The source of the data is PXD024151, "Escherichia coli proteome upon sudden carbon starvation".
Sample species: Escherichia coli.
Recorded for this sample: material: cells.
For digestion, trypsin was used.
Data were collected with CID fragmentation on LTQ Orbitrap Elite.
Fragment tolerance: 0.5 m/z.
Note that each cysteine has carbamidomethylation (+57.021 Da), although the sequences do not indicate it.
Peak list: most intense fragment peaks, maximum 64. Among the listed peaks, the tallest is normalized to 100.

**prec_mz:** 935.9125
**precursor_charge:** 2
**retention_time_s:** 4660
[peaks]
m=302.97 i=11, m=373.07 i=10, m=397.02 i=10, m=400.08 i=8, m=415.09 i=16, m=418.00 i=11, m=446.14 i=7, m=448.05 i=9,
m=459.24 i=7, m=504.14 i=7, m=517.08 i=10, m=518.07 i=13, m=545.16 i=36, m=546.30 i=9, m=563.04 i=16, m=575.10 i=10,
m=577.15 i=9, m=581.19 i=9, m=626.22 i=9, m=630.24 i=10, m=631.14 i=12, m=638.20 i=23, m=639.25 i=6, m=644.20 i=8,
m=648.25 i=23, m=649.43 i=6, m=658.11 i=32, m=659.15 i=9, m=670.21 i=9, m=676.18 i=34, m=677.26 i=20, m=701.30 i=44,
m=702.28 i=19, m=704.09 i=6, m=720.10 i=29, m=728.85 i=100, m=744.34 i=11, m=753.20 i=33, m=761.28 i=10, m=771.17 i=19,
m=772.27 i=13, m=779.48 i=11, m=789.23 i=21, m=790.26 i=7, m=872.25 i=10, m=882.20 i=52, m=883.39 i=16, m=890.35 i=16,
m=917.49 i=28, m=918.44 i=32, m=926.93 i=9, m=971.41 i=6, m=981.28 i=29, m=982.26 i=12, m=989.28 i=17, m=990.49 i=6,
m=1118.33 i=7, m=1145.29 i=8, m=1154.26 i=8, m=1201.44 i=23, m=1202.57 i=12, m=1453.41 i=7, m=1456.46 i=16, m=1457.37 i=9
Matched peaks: y2 at 302.97 | b4-H2O at 397.02 | y3-H2O at 400.08 | b4 at 415.09 | y3 at 418.00 | y4 at 581.19 | y5 at 638.20 | y5 M+1 at 639.25 | b7 at 670.21 | y13++ at 728.85 | y6 at 753.20 | y14++ at 779.48 | b9-H2O at 872.25 | y7 at 882.20 | y7 M+1 at 883.39 | b9 at 890.35 | precursor-H2O++ at 926.93 | b10-H2O at 971.41 | y8 at 981.28 | y8 M+1 at 982.26 | b10 at 989.28 | b11 at 1118.33 | y10 at 1201.44 | y10 M+1 at 1202.57 | b14 at 1453.41 | y13 at 1456.46 | y13 M+1 at 1457.37
Proposed sequence: (pyro)-QTTTPGTGYVEDGYDQR (confident)
Modifications: cyclisation to pyroglutamate on the N-terminus
Monoisotopic mass: 1869.8017 Da
Bonds covered: 10 of 16
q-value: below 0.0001
Taxon: Escherichia coli
Residues whose order the peaks leave open: Q1-T3, P5-T7, G8-Y9, Q16-R17